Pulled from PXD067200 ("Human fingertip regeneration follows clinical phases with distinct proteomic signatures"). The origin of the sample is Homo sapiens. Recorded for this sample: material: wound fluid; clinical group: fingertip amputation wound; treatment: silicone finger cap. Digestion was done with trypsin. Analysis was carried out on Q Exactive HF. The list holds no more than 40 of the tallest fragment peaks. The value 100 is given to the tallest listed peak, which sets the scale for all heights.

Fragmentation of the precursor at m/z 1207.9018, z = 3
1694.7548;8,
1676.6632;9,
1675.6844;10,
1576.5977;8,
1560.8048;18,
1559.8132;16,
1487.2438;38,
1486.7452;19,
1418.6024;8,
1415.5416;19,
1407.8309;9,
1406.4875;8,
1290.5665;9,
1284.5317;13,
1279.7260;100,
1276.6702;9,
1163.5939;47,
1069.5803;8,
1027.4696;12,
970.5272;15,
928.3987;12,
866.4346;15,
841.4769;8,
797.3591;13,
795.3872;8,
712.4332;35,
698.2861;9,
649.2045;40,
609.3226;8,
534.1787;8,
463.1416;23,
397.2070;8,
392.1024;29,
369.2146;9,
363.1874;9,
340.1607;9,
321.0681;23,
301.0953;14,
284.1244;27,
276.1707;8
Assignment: C(cam)C(cam)AAADPHEC(cam)YAK(carb)VFDEFKPLVEEPQNLIK
Assignment confidence: long shot, 35%
Next best: something unlisted (likely, 65%)
Matched peaks: 276.1707 -> internal-FK; 284.1244 -> internal-ADP; 321.0681 -> b2; 340.1607 -> internal-PQN; 392.1024 -> b3; 463.1416 -> b4; 534.1787 -> b5; 649.2045 -> b6; 712.4332 -> y6; 841.4769 -> y7; 970.5272 -> y8; 1069.5803 -> y9; 1279.7260 -> y11; 1406.4875 -> b12; 1407.8309 -> y12; 1487.2438 -> y24(2+); 1676.6632 -> b14